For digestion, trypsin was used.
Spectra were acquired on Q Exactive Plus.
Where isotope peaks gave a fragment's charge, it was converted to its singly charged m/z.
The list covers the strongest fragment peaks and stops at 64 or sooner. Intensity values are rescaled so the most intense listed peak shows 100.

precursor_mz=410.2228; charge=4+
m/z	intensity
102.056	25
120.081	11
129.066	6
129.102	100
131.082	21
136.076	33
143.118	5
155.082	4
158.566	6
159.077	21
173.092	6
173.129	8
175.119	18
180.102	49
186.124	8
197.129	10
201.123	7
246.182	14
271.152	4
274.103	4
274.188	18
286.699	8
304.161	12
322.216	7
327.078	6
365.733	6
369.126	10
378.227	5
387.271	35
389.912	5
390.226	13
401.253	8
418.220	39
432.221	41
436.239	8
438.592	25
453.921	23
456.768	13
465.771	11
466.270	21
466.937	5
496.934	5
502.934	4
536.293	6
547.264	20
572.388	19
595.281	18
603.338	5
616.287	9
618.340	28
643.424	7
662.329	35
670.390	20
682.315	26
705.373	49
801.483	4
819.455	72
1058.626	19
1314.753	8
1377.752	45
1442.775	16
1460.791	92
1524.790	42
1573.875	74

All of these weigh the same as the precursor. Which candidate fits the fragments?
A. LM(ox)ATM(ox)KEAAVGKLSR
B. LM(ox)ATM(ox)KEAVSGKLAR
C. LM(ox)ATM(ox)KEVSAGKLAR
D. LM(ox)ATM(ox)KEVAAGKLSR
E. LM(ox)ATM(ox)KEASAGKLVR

E, namely LM(ox)ATM(ox)KEASAGKLVR. Count the b and y ions that match: 10 for A, 10 for B, 9 for C, 9 for D and 16 for E.

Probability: 99%
Fragment annotation: imm E 102.06; y1 175.12; b2-CH4SO 197.13; y2 274.19; y5++ 286.70; y6++ 322.22; y7++ 365.73; y3 387.27; y8++ 401.25; y12+++ 436.24; y9-H2O++ 456.77; y9++ 465.77; y5 572.39; y11++ 603.34; y6 643.42; y8 801.48; y10 1058.63; y13 1377.75; y14-CH4SO 1460.79; y14 1524.79